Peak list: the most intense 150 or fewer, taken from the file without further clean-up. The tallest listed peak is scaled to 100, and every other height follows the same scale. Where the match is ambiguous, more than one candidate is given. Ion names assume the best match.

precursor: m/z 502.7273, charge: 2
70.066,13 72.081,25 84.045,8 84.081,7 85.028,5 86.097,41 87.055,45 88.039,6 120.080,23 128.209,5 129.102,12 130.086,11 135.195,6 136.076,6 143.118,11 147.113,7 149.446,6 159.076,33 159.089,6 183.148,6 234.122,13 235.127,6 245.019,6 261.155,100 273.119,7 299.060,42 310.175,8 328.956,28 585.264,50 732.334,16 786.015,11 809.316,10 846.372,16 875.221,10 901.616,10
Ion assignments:
| m/z | ion |
|---|---|
| 147.11 | y1 |
| 310.18 | y2 |
| 585.26 | y4 |
| 732.33 | y5 |
| 846.37 | y6 |
| 159.08 | b2 |
| 273.12 | b3 |
| 129.10 | y1-H2O |
| 130.09 | y1-NH3 |
| 84.08 | K-NH3 immonium |
| 87.06 | N immonium |
| 120.08 | F immonium |
| 136.08 | Y immonium |
| 159.09 | W immonium |
Shortlist:
- SANFGW(diox)YK - very likely
Mods: dioxidation on W6
Formula: C47H61N11O14
Monoisotopic mass: 1003.4399 Da
Backbone bonds with an ion: 5 of 7
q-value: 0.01
Precursor neutral mass: 1003.440 Da
Order not shown by the fragments: S1-A2, G5-W6

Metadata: The sample material stems from Paramecium tetraurelia. The study asks how the Paramecium PiggyMac (Pgm) domesticated transposase and its PgmL partners are targeted during programmed DNA elimination. Proximity labelling proteomes of Pgm and PgmL4a revealed condensin I subunits, and immunoprecipitations of a developmental condensin tested its physical links to the cleavage machinery. The digesting enzyme was trypsin. MS used: timsTOF Pro 2.